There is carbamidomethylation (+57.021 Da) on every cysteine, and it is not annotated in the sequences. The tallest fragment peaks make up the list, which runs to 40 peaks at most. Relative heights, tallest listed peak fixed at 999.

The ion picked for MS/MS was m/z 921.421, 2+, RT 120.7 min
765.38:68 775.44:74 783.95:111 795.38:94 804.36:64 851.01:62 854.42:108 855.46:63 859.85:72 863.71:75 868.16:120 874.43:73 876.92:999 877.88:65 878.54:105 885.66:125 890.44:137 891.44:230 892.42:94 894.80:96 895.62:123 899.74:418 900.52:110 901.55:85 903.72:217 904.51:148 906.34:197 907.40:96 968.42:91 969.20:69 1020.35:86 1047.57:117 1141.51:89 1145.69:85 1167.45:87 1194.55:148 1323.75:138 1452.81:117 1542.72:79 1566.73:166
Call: VTVGFK(carb)EDQFEENWA (50%); alternatively (carb)-VTVGFKEDQFEENWA (40%)
Protein match: Uncharacterized protein YusI (yusI, O32175); Residues: 104-118; Protein's organism: Bacillus subtilis
Fragment ions (first sequence):
765.38 68 ?
775.44 74 ?
783.95 111 b13(2+)
795.38 94 y6
804.36 64 b7
851.01 62 ?
854.42 108 ?
855.46 63 ?
859.85 72 ?
863.71 75 ?
868.16 120 ?
874.43 73 ?
876.92 999 b14(2+)
877.88 65 ?
878.54 105 ?
885.66 125 ?
890.44 137 ?
891.44 230 ?
892.42 94 ?
894.80 96 ?
895.62 123 ?
899.74 418 ?
900.52 110 ?
901.55 85 ?
903.72 217 ?
904.51 148 ?
906.34 197 y7-NH3
907.40 96 y7-NH3 M+1
968.42 91 ?
969.20 69 ?
1020.35 86 ?
1047.57 117 b9
1141.51 89 ?
1145.69 85 ?
1167.45 87 y9
1194.55 148 b10
1323.75 138 b11
1452.81 117 b12
1542.72 79 y12
1566.73 166 b13

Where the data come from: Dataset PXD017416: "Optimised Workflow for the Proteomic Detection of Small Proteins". The sample derives from Bacillus subtilis subsp. subtilis str. 168. Conditions of this sample: strain: 168 trp+; material: cells; extract: Lys-C digest; method: LTQ Orbitrap Elite, CID. The peptide ions were fragmented by CID. Expect fragment mass errors of up to 0.5 m/z.